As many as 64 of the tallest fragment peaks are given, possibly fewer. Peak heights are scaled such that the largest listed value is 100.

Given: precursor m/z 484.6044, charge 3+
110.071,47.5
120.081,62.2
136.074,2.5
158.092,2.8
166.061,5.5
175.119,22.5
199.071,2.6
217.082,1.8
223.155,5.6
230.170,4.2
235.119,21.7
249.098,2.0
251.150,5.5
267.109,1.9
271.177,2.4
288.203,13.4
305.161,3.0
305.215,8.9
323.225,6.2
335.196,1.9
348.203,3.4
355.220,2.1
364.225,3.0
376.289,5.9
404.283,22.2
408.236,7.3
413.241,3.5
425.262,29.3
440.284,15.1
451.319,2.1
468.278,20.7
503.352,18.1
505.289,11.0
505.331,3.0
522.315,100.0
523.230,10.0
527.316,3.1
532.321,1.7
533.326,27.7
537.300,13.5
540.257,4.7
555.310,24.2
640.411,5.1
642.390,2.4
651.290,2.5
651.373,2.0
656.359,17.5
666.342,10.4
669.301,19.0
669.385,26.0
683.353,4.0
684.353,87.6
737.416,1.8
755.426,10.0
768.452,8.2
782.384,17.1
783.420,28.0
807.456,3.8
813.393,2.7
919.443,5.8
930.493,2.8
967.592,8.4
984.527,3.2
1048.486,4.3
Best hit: [+304.2071]-YSEVFPHIR
Est. probability: 99%
Competing matches: none in contention
Molecular formula: C62[13C]7H103N15[15N]2O17; Calculated monoisotopic mass: 1450.7893 Da; Mass error: +1.4 ppm; Intensity explained: 75%; Measured neutral mass: 1450.791 Da; Order not fixed by the main ion series: none
Interpreted peaks: {"imm(H)": 110.071, "imm(F)": 120.081, "imm(Y)": 136.074, "y1-NH3": 158.092, "y1": 175.119, "SE-H2O internal": 199.071, "SE internal": 217.082, "HI-CO internal": 223.155, "PH internal": 235.119, "HI internal": 251.150, "y2-NH3": 271.177, "y2": 288.203, "whole tag": 305.215, "y5 2+": 335.196, "PHI internal": 348.203, "y3-NH3": 408.236, "y3": 425.262, "a1": 440.284, "b1": 468.278, "y4-NH3": 505.289, "y4": 522.315, "a2": 527.316, "b2-H2O": 537.300, "b2": 555.310, "a3": 656.359, "b3-H2O": 666.342, "y5": 669.385, "b3": 684.353, "a4": 755.426, "y6": 768.452, "b4": 783.420, "b5": 930.493, "y8": 984.527}

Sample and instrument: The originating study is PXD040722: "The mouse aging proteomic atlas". The sample under study is from Mus musculus. Sample details: strain: C57BL/6J; genotype: wild type; mixed in run: ages 6, 15, 24 and 30 months. Digestion protease: trypsin. MS/MS acquired on Orbitrap Fusion Lumos.